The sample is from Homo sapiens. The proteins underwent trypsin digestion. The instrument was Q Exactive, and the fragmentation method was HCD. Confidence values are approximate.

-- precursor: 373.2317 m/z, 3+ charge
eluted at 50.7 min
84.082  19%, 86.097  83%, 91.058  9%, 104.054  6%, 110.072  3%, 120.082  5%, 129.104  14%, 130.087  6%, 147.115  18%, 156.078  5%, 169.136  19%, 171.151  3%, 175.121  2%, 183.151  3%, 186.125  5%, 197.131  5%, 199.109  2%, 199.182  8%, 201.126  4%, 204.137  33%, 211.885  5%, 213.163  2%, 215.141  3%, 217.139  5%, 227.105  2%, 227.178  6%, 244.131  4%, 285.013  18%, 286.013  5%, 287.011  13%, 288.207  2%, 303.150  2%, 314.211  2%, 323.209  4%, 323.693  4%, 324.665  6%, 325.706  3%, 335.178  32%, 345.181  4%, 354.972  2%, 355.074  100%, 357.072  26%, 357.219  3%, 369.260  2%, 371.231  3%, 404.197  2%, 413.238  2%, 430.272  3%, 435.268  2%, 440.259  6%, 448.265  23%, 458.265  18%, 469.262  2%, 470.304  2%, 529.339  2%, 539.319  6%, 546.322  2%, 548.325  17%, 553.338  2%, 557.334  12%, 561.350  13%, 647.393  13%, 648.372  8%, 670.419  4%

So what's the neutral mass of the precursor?
The expression (m/z − 1.00728) × 3 evaluates to 1116.673 Da.

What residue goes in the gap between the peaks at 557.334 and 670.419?
Observed difference: 113.085. Matching residue: leucine or isoleucine (L/I). Residue mass: 113.084.

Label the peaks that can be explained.
147.12 y1, 204.14 y2, 335.18 y3, 448.27 y4, 561.35 y5, 244.13 b2, 345.18 b3, 458.27 b4, 557.33 b5, 670.42 b6, 129.10 y1-H2O, 130.09 y1-NH3, 186.13 y2-H2O, 227.11 b2-NH3, 440.26 b4-H2O, 539.32 b5-H2O, 430.27 a4, 529.34 a5, 197.13 internal TL-H2O, 199.18 internal LL-CO, 213.16 internal LV, 215.14 internal TL, 227.18 internal LL, 314.21 internal TLV, 84.08 imm. K-NH3, 86.10 imm. L/I, 104.05 imm. M

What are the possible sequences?
DKTLVLLMGK (high)

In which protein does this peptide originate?
Profilin-1 (PFN1, P07737), residues 107 to 116.

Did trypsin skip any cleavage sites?
The number of missed sites is 1: after K2.

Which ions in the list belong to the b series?
b2, b3, b4, b5 and b6.